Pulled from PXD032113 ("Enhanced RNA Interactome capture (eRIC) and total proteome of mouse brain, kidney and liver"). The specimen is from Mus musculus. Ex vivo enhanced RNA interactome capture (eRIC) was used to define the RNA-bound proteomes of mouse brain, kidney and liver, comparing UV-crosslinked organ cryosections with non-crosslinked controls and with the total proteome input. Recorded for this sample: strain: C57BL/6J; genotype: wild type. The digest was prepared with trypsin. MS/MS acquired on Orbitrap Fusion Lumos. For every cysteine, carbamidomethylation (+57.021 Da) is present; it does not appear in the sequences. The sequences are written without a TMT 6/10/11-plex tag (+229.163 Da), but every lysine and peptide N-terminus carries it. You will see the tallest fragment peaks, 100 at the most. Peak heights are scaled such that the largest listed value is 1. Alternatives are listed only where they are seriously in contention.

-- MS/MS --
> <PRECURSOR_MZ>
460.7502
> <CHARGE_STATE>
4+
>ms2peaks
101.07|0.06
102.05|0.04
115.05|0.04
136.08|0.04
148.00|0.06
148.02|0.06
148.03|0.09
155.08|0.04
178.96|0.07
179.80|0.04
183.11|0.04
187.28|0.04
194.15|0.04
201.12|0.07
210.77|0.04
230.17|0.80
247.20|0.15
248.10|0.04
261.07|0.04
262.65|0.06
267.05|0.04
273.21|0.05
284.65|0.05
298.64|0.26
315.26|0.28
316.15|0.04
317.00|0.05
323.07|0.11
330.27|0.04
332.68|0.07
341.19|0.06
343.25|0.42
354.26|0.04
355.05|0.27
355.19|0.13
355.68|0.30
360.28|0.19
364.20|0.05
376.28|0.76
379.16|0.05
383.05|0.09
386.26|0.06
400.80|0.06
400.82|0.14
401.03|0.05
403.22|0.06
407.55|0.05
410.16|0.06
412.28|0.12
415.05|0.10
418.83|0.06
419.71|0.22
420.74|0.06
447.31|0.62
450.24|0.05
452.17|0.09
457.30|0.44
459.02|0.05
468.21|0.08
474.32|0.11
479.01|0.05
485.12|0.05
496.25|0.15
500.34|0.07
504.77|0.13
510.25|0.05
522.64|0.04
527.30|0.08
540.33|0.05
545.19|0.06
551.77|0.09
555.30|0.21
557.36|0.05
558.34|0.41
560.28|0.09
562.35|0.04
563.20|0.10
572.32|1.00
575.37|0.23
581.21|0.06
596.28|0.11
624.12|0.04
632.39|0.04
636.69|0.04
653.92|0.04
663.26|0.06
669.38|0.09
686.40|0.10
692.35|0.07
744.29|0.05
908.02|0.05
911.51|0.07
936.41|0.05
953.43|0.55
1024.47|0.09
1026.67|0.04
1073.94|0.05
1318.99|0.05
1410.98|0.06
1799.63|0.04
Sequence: LNDLEDALQQAK with an aluminium ion in place of three protons (+23.958 Da) (unlocalised)
Match probability: 0.90
Species: Homo sapiens
Matched peaks: 101.07 [immonium Q], 102.05 [immonium E], 230.17 [intact tag], 315.26 [a1], 343.25 [b1], 376.28 [y1], 447.31 [y2], 457.30 [b2], 557.36 [y3-H2O], 558.34 [y3-NH3], 575.37 [y3], 596.28 [b3], 686.40 [y4-NH3], 692.35 [y10++], 936.41 [b6-NH3], 953.43 [b6], 1024.47 [b7]